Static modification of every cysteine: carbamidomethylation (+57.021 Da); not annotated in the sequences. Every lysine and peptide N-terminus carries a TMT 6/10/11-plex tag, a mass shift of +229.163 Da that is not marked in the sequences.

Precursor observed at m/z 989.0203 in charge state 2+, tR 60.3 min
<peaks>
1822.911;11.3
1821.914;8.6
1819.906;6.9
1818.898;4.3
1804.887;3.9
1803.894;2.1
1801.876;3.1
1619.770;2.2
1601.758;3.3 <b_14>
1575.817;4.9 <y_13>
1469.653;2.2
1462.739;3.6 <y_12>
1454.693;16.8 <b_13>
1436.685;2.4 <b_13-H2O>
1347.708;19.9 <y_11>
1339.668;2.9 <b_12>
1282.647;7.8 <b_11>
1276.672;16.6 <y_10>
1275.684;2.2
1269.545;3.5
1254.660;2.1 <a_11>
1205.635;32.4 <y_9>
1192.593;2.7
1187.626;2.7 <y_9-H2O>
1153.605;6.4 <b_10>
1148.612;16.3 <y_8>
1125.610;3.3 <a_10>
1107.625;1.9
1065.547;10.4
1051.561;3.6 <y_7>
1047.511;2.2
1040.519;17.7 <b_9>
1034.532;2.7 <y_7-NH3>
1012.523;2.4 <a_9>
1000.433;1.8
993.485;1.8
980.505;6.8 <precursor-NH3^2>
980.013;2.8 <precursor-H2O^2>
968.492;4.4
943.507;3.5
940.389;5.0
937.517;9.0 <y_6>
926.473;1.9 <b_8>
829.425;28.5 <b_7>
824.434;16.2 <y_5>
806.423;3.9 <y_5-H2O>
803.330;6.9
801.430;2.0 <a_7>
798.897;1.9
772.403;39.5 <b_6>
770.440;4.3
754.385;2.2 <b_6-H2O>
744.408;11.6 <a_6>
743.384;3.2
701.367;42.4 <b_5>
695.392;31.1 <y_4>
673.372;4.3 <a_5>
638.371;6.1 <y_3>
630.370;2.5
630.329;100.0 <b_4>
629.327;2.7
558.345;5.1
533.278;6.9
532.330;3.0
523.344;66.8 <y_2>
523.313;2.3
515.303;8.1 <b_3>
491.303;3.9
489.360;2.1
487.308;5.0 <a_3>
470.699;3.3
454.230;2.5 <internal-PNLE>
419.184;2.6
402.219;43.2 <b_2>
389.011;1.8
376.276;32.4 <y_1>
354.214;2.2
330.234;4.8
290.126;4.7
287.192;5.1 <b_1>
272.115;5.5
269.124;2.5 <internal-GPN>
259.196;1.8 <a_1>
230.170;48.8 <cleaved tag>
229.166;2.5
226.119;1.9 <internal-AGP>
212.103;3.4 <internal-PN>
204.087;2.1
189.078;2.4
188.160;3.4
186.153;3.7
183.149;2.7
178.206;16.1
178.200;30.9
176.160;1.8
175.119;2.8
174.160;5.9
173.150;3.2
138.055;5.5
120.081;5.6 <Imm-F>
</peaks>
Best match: GDLDAAGPNLEGDFK - 99%
Formula: C81[13C]8H139N19[15N]2O29 | Monoisotopic mass: 1976.0257 Da | Matched intensity: 75% | Bond coverage: 14 of 14 | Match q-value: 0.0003 | Protein: AHNAK nucleoprotein (Ahnak, E9Q616)

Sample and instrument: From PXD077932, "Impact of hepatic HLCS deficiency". Organism of origin: Mus musculus. Sample details: run type: fraction series; material: liver; genotype: Hlcs floxed; time: 24 h fasted; tmt mix: eGFP-injected control and iCre-injected Hlcs liver knockout; fraction: 17. For digestion, trypsin was used. Which instrument and fragmentation? Orbitrap Fusion Lumos and HCD.